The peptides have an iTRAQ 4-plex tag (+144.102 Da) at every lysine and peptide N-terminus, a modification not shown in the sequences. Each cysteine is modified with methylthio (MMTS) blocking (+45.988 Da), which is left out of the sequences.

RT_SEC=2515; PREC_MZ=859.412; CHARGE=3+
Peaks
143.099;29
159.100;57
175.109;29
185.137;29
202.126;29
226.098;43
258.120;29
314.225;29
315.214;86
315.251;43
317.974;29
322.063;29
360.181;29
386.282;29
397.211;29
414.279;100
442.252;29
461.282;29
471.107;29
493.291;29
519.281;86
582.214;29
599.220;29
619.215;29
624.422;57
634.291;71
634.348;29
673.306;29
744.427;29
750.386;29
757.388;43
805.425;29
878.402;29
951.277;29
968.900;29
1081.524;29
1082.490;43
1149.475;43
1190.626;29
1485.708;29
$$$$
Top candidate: GLVPLPGSNNESWCQGLDGLSSR (high, 90%)
Modifications: only the fixed ones
Bond coverage: 6 of 22
Source protein: Fructose-bisphosphate aldolase (COLO4_26041, A0A1R3HYV1)
Neutral mass: 2575.214 Da
Stretches of unproven order: P4-L5, P6-L17, G19-R23
Annotated peaks: 414.279 -> b3, 519.281 -> y5, 315.214 -> b2, 634.291 -> y6, 624.422 -> b5, 202.126 -> b1, 386.282 -> a3

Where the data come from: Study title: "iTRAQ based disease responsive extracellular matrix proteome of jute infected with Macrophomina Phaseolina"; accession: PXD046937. The analysed material came from Corchorus olitorius. ECM proteins extracted with CaCl2 buffer from seedlings, acetone washed, trypsin digested, iTRAQ 4-plex labelled, pooled, SCX fractionated into 8 fractions, nanoLC-MS/MS on TripleTOF 6600 in IDA mode. Sample conditions: run type: fraction series; material: seedling extracellular matrix; extract: CaCl2-extracted cell wall proteins; itraq mix: uninfected control (114), Macrophomina phaseolina infected 24 h (115), 48 h (116), 96 h (117); fraction: SCX fraction 5. Enzymatic digestion was performed using trypsin. Instrument | TripleTOF 6600.